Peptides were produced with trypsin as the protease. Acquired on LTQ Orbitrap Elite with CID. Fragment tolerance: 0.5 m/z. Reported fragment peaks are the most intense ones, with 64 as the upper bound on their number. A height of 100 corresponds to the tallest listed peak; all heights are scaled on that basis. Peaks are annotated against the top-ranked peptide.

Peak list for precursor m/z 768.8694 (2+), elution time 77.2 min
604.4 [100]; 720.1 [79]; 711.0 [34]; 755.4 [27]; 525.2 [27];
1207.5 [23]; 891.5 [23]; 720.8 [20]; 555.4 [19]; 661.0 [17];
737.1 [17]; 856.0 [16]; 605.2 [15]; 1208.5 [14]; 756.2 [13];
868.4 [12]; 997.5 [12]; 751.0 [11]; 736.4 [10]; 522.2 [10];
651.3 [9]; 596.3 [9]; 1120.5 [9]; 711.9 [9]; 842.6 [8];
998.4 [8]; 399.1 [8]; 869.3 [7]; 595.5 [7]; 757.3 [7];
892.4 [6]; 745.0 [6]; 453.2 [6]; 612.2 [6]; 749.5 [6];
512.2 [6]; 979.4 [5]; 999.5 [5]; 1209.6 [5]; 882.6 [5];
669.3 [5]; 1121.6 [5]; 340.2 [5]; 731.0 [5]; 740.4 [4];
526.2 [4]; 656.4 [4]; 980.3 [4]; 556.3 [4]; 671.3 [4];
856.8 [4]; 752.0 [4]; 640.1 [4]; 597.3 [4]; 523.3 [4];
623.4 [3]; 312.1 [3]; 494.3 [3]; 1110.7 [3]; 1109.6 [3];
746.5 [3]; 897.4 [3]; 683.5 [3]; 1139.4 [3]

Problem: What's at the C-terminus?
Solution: Arginine, symbol R.

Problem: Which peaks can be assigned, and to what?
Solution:
mz,ion
399.1,y3 +S[Phospho]GR
640.1,y5 +QL
755.4,y6 +D
868.4,y7 +L
997.5,y8 +E
1207.5,y10 +PI
604.4,y10 2+
661.0,y11 2+ +L
669.3,b6
897.4,b8 +LD
494.3,y4-H2O
623.4,y5-NH3
979.4,y8-H2O
1109.6,y10-H3PO4
555.4,y10-H3PO4 2+
312.1,b3-H2O
522.2,b5-H2O
651.3,b6-H2O
1120.5,b10-H2O
720.1,precursor-H3PO4 2+
523.3,b5-H2O isotope
756.2,y6 isotope
869.3,y7 isotope
998.4,y8 isotope
1208.5,y10 isotope

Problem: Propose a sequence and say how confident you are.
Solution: ESLPIELDQLS[Phospho]GR (confidence 99%)

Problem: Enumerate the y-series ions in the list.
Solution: y3, y5, y6, y7, y8, y10 and y11.

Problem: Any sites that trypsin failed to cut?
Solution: No missed sites.